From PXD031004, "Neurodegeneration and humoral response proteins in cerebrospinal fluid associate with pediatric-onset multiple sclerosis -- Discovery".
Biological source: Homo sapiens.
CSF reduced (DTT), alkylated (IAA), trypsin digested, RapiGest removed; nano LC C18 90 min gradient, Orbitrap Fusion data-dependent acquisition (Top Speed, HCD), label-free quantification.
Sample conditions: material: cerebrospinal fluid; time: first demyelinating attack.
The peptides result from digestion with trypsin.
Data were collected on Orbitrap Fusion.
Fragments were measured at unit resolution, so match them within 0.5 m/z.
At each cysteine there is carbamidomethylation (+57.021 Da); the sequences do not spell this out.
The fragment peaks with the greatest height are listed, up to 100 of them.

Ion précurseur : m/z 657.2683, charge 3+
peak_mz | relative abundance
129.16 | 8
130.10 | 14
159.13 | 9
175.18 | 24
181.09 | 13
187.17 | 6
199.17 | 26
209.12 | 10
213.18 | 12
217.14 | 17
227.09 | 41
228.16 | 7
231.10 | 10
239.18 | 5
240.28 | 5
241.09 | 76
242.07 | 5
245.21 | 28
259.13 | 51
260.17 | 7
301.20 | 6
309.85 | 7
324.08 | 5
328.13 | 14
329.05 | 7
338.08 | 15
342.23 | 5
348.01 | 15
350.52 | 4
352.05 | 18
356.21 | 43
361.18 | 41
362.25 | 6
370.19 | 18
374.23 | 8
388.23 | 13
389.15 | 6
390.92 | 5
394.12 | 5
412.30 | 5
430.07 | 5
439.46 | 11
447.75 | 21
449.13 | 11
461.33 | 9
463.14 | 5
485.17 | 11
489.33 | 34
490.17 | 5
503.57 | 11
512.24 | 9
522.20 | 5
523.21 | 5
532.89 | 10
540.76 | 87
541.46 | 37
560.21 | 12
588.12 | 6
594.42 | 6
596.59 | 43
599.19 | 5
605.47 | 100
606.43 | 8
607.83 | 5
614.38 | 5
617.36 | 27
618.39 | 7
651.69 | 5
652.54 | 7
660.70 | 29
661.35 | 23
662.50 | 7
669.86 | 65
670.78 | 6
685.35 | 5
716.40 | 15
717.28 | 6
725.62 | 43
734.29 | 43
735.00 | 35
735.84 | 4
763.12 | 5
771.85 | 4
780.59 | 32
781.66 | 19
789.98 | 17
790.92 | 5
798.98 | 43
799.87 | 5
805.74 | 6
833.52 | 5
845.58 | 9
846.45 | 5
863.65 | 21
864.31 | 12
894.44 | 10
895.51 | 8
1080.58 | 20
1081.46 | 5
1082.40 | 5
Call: EDEEEEEGENYQKGER, probability 0.99
Elemental formula: C78H116N22O38; Calculated mass: 1968.7821 Da; Precursor error: +0.5 ppm; Explained intensity: 45%; Bonds covered: 13 of 15; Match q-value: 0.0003; Precursor neutral mass: 1968.783 Da; Stretches of unproven order: E1-D2, G14-E15
Matched peaks: {"y10^2": 605.47, "y9^2": 540.76, "y11^2": 669.86, "y13^2": 798.98, "y12^2": 734.29, "y3": 361.18, "b2-18": 227.09, "y4": 489.33, "y6": 780.59, "b2 or y4^2": 245.21, "y5": 617.36, "y1": 175.18, "y14^2": 863.65, "y7^2": 447.75, "y9": 1080.58, "y6 iso1": 781.66, "y13-18^2": 789.98, "a2": 217.14, "b4-18": 485.17, "y7": 894.44, "y8^2": 512.24, "b3": 374.23, "y5 iso1": 618.39, "y3 iso1": 362.25, "y9 iso1": 1081.46, "y4 iso1": 490.17}